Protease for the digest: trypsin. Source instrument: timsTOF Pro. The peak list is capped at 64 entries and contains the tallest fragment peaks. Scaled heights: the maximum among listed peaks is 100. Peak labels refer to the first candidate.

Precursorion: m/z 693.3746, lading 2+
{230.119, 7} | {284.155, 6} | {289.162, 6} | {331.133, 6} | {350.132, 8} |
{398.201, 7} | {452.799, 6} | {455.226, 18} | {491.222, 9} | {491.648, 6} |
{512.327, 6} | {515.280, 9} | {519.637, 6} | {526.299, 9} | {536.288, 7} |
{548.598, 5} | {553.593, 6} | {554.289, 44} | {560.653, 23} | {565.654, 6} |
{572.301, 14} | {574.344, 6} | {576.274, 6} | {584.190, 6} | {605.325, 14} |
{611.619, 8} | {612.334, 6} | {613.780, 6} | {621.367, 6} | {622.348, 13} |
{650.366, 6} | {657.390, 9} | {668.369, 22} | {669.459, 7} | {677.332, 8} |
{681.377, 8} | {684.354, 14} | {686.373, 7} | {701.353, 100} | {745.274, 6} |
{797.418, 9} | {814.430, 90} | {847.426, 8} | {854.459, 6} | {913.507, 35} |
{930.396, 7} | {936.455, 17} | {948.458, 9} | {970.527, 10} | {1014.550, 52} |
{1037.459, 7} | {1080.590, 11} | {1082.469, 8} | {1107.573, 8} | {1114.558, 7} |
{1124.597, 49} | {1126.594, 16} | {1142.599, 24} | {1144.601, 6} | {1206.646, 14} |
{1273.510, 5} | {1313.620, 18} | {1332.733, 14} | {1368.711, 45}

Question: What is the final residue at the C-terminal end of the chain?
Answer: The residue is arginine (R).

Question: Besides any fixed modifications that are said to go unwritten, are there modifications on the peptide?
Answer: Modifications to report: none.

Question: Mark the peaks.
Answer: y2+ at 289.162, y4+ at 491.222, y6+ at 701.353, y7+ at 814.430, y8+ at 913.507, y9+ at 1014.550, y10+ at 1142.599, b6+ at 572.301, y7-NH3+ at 797.418, y10-H2O+ at 1124.597, y11-H2O++ at 612.334, b5-H2O+ at 455.226, b6-H2O+ at 554.289, b7-NH3+ at 668.369, precursor-H2O++ at 684.354

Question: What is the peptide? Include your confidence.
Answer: GSVQTVLPLSDNR
How sure: 0.99